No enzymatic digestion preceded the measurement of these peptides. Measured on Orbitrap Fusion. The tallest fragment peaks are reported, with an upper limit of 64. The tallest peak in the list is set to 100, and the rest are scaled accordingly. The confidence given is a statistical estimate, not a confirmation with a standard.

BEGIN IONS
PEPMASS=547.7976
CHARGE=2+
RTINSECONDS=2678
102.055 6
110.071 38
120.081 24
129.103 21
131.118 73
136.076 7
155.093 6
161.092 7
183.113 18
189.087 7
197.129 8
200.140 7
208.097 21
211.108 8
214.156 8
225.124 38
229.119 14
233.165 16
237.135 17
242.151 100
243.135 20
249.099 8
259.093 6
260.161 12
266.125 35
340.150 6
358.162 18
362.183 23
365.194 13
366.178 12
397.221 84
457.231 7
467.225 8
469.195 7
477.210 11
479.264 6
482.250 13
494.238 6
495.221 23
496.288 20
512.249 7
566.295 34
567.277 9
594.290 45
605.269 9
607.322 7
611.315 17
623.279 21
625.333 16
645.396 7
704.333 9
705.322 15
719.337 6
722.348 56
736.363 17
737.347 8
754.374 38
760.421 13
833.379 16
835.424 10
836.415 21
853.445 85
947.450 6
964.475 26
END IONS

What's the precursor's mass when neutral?
1093.581 Da, obtained as 2 × (m/z − 1.00728).

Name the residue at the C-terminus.
Leucine or isoleucine (L/I).

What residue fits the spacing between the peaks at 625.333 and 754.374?
Gap 129.041: glutamate (E), residue mass 129.043.

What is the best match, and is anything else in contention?
LQVEEVHQL, almost certain

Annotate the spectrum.
- 102.06: immonium E
- 110.07: immonium H
- 211.11: VE-H2O internal
- 214.16: a2
- 225.12: b2-NH3
- 229.12: VE internal
- 237.14: VH internal
- 242.15: b2
- 243.14: y2-NH3
- 259.09: EE internal
- 260.16: y2
- 266.13: HQ internal
- 340.15: VEE-H2O internal
- 358.16: VEE internal
- 365.19: VHQ internal
- 366.18: EVH internal
- 397.22: y3
- 457.23: VEEV internal
- 479.26: y4-NH3
- 482.25: b8++
- 494.24: EVHQ internal
- 495.22: EEVH internal
- 496.29: y4
- 607.32: y5-H2O
- 625.33: y5
- 736.36: y6-H2O
- 737.35: y6-NH3
- 754.37: y6
- 836.42: y7-NH3
- 853.45: y7
- 964.48: y8-NH3

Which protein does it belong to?
Diablo IAP-binding mitochondrial protein (DIABLO, Q9NR28), residues 192 to 200.

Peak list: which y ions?
y2, y3, y4, y5, y6 and y7.